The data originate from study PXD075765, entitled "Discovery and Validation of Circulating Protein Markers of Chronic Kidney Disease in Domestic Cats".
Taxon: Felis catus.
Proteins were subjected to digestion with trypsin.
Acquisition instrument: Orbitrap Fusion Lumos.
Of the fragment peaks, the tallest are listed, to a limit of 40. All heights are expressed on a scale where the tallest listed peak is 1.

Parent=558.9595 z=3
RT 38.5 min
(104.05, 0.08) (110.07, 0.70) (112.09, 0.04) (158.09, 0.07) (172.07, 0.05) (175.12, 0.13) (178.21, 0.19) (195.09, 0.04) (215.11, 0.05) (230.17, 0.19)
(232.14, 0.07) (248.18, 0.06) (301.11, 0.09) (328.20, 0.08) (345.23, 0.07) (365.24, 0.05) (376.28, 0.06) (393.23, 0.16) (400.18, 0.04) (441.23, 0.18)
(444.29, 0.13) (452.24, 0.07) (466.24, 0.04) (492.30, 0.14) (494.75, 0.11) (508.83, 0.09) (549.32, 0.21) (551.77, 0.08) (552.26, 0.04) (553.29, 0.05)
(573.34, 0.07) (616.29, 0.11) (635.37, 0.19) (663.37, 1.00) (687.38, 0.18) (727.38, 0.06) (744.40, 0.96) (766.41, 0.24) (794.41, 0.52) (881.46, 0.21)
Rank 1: [TMT6plex]-YVGNMHGNEVLGR (0.99)
PTMs: a TMT 6/10/11-plex tag on the N-terminus
Chemical formula: C69[13C]4H116N21[15N]O21S
Precursor error: +3.3 ppm
Bond coverage: 12 of 12
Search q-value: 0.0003
Order not fixed by the main ion series: none
Peak labels:
y1	175.12
y2	232.14
y3	345.23
y4	444.29
y5	573.34
y6	687.38
y7	744.40
y8	881.46
y8++	441.23
b1	393.23
b2	492.30
b3	549.32
b4	663.37
b5	794.41
b6++	466.24
b7++	494.75
b8++	551.77
b9++	616.29
y1-NH3	158.09
y2-NH3	215.11
y3-NH3	328.20
y7-NH3	727.38
a1	365.24
a4	635.37
a5	766.41
precursor-NH3+++	553.29
internal GN	172.07
internal HG	195.09
internal GNE	301.11
internal GNEV	400.18
Imm-M	104.05
Imm-H	110.07
Imm-R-NH3	112.09
whole tag	230.17